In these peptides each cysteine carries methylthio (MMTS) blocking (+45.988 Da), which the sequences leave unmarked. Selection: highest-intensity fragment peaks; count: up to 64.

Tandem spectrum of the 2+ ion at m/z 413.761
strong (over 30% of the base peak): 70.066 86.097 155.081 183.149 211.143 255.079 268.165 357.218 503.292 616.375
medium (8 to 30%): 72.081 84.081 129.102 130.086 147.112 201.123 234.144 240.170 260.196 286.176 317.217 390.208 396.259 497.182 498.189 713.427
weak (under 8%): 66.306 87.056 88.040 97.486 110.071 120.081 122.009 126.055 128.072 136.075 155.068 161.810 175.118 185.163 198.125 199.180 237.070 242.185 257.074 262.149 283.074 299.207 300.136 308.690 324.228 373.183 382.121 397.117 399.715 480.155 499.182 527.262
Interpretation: LPLIQSR
Certainty: 0.99
Calculated monoisotopic mass: 825.5072 Da | Organism: Saccharomyces cerevisiae
Fragment assignments: 70.066 is immonium P, 86.097 is immonium L/I, 175.118 is y1, 183.149 is a2, 211.143 is b2, 262.149 is y2, 308.690 is y5 2+, 324.228 is b3, 357.218 is y6 2+, 373.183 is y3-NH3, 390.208 is y3, 503.292 is y4, 616.375 is y5, 713.427 is y6

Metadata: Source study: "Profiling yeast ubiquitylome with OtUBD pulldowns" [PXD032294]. Species: Saccharomyces cerevisiae. Recorded for this sample: material: whole cell lysate, affinity pulldown eluate; medium: YPD; time: mid-exponential phase. Proteolytic enzyme: trypsin. Spectrometer: Q Exactive.